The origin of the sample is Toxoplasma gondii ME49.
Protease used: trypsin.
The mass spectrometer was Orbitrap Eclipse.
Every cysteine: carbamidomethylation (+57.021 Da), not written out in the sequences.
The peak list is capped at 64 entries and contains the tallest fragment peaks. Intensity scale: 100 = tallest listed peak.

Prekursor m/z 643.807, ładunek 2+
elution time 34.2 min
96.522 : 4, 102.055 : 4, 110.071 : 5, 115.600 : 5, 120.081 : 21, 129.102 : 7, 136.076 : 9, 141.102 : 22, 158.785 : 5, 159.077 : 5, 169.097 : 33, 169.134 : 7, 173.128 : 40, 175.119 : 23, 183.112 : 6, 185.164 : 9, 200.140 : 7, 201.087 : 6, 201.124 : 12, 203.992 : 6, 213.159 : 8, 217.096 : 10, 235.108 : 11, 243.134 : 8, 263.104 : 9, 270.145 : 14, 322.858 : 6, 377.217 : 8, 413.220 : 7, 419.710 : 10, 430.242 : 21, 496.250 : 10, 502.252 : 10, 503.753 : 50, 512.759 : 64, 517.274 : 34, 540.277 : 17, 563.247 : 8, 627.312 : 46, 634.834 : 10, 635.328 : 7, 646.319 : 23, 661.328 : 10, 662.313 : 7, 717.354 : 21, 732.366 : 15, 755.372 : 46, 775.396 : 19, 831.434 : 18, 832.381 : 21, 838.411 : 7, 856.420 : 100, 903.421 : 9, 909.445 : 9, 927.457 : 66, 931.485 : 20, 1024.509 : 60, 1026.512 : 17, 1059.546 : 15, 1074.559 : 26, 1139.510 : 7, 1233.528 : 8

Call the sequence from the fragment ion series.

Precursor: m/z 643.807; charge: 2+; neutral mass: 1285.599 Da.

y series | from C-terminus | start H2O + H+ (19.018):
y1 175.119: +156.101 = R
y3 377.217: +202.098 = a gap consistent with T + T
y4 540.277: +163.060 = Y
y5 627.312: +87.035 = S
y6 755.372: +128.060 = Q
y7 856.420: +101.048 = T
y8 927.457: +71.037 = A
y9 1024.509: +97.052 = P
From the last y ion up to MH+: 262.10 = a gap that may be D + F, or M + M (this step gives no order)

Result: {262.10}PATQSY{202.098}R, incomplete where a mass is shown.

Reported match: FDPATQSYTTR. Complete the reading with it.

Gap 262.10 -> FD (262.095)
Gap 202.098 -> TT (202.095)
Peptide mass: 1285.594 Da (calculated).

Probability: 0.99
Assignments: 856.420 [y7], 927.457 [y8], 512.759 [y9^2], 1024.509 [y9], 503.753 [y9-H2O^2], 627.312 [y5], 755.372 [y6], 169.097 [int PA], 175.119 [y1], 141.102 [int PA-CO], 120.081 [immonium F], 540.277 [y4], 270.145 [int PAT], 235.108 [a2], 419.710 [y7-H2O^2], 909.445 [y8-H2O], 136.076 [immonium Y], 263.104 [b2], 377.217 [y3], 838.411 [y7-H2O]